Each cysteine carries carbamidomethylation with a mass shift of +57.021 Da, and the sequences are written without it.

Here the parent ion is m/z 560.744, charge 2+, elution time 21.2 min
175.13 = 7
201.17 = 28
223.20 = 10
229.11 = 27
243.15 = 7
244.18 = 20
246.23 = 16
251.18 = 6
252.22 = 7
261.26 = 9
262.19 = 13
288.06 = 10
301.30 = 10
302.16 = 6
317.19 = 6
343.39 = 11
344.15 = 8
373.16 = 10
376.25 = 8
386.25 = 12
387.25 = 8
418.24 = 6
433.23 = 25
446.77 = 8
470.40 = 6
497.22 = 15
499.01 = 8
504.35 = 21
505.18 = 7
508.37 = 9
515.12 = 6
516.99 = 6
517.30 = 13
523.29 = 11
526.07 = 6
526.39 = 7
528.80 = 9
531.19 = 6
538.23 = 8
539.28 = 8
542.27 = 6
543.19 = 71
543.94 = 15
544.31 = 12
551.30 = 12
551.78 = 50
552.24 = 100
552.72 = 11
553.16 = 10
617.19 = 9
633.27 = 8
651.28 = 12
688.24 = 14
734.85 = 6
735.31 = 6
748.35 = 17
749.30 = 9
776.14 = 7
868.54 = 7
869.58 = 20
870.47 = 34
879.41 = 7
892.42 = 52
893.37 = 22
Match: DLGSDEAGNSR
Match confidence: 99%
Other possibilities: none found
Elemental formula: C42H69N15O21
Theoretical neutral mass: 1119.4792 Da
Share of listed intensity explained: 44%
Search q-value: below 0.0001
Source protein: Uncharacterized protein (AB1Y20_012938, A0AB34ILR4)
Species: Prymnesium parvum
Order taken from the database: D1-L2
Peak annotations: 175.13 y1; 201.17 a2; 229.11 b2; 244.18 y2-H2O; 262.19 y2; 317.19 y6 2+; 373.16 b4; 376.25 y3; 418.24 y8 2+; 433.23 y4; 446.77 y9 2+; 504.35 y5; 505.18 y5 isotope; 552.24 parent-H2O 2+; 617.19 b6; 633.27 y6; 688.24 b7; 748.35 y7; 749.30 y7 isotope; 892.42 y9; 893.37 y9 isotope

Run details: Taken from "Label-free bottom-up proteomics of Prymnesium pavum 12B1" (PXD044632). In terms of species, the sample is from Prymnesium parvum. Sample conditions: strain: 12B1; material: lyophilized cell pellet; extract: tryptic peptides (urea/SDS lysate). Digestion was done with trypsin. Instrument: Orbitrap Fusion, CID. Low-resolution MS/MS; allow 0.5 m/z on fragment masses.